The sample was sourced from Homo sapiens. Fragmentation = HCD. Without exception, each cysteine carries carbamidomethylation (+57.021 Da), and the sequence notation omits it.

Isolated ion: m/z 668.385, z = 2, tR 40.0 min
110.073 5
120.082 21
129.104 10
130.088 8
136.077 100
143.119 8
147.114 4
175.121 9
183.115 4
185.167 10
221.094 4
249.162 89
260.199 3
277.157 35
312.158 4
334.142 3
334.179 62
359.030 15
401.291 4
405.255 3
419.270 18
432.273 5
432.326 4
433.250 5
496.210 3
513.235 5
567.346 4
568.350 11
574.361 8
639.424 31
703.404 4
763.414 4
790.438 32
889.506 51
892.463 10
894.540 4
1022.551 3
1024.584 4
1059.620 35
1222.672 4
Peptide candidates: {"IYGIVSENSLIK": "99%"}
Backbone bonds with an ion: 9 of 11
Protein's organism: Homo sapiens
Neutral mass: 1334.755 Da
Fragment annotation:
y1	147.11
y2	260.20
y5	574.36
y6	703.40
y7	790.44
y8	889.51
y10	1059.62
y11	1222.67
b2	277.16
b3	334.18
y1-H2O	129.10
y1-NH3	130.09
a2	249.16
internal YG	221.09
internal YGIV	433.25
imm. Y	136.08